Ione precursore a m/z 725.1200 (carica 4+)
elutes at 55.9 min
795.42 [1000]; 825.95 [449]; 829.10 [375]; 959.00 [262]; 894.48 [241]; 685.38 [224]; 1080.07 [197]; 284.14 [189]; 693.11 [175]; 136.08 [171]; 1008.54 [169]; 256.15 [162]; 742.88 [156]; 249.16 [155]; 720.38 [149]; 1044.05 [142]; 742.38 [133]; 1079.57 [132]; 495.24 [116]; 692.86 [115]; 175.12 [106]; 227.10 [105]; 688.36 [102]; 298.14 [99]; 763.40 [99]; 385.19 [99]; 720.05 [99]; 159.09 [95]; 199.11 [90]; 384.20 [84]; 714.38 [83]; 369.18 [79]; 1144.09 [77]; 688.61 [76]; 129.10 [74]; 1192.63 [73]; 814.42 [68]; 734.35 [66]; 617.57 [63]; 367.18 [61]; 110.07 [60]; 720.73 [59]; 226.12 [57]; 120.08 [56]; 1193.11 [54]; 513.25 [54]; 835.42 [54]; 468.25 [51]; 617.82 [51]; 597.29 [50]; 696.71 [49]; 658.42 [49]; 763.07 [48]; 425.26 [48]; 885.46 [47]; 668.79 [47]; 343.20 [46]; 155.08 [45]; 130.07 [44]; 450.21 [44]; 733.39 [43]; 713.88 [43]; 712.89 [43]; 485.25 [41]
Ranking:
1. AGPWTPEAAVEHPEAVRQLHREFLR picked at isotope +1 | 90%
Modifications: none
Elemental formula: C130H198N40O36
Monoisotopic mass: 2895.4892 Da
Intensity explained: 57%
Bond coverage: 12 of 24
Taxon: Homo sapiens
Observed mass: 2896.451 Da (M+1 peak)
Stretches of unproven order: A1-G2, P13-L24
Identified fragments: 175.12 [y1]; 825.95 [y13(2+)]; 894.48 [y14(2+)]; 959.00 [y15(2+)]; 1008.54 [y16(2+)]; 1044.05 [y17(2+)]; 1079.57 [y18(2+)]; 720.05 [y18(3+)]; 1144.09 [y19(2+)]; 763.07 [y19(3+)]; 1192.63 [y20(2+)]; 795.42 [y20(3+)]; 829.10 [y21(3+)]; 692.86 [y23(4+)]; 226.12 [b3]; 513.25 [b5]; 495.24 [b5-H2O]; 720.38 [p-H2O(4+)]; 110.07 [imm. H]; 120.08 [imm. F]; 159.09 [imm. W]; 693.11 [y23(4+) isotope]; 763.40 [y19(3+) isotope]; 1080.07 [y18(2+) isotope]

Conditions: Sample: Homo sapiens. Digestion: trypsin. Fragmented using HCD.